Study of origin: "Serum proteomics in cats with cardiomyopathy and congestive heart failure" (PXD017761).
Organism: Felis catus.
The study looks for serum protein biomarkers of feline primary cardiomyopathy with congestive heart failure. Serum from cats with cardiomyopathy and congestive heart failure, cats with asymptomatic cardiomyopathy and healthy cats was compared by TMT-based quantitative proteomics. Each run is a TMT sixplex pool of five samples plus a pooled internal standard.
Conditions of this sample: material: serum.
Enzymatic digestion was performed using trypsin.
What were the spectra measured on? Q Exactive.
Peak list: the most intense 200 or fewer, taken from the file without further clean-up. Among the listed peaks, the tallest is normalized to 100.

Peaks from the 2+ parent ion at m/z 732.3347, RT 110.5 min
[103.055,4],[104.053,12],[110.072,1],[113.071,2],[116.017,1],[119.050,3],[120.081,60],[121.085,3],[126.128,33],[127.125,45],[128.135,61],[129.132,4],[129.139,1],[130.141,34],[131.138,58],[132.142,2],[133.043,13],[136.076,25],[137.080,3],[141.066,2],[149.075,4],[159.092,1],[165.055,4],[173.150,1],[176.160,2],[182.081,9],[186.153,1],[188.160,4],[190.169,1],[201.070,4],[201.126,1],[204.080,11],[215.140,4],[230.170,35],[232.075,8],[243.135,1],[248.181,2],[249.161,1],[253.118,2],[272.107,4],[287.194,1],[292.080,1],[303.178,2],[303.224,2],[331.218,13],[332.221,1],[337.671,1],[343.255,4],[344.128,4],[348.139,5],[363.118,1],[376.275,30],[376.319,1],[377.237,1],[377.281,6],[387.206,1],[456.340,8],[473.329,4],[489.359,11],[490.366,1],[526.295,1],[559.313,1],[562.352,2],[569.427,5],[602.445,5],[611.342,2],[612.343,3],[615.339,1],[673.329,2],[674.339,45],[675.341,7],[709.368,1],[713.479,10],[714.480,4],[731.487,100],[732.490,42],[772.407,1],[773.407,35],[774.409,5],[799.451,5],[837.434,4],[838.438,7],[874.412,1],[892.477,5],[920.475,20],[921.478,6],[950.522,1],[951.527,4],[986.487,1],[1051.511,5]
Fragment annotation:
182.08: y1
253.12: y2
331.22: b1
559.31: b3
674.34: b4
773.41: b5
920.48: b6
1051.51: b7
303.22: a1
892.48: a6
204.08: internal C(+57.02)A-28
232.08: internal C(+57.02)A
292.08: internal MC(+57.02)
344.13: internal PMD
363.12: internal MC(+57.02)A
104.05: Imm-M
120.08: Imm-F
133.04: Imm-C(cam)
136.08: Imm-Y
230.17: intact tag
126.13: reporter
127.13: reporter
128.14: reporter
129.13: reporter
129.14: reporter
130.14: reporter
131.14: reporter
121.09: Imm-F 13C
132.14: reporter 13C
137.08: Imm-Y 13C
332.22: b1 13C
675.34: b4 13C
774.41: b5 13C
921.48: b6 13C
Hits:
1. (+229.16)-TPMDVFMC(+57.02)AY (confident)
PTMs: a TMT 6/10/11-plex tag on the N-terminus and carbamidomethylation on C8
Molecular formula: C62[13C]4H99N12[15N]O18S3
Theoretical neutral mass: 1462.6498 Da
Precursor error: +3.5 ppm
Protein's organism: Felis catus
Order not shown by the fragments: P2-M3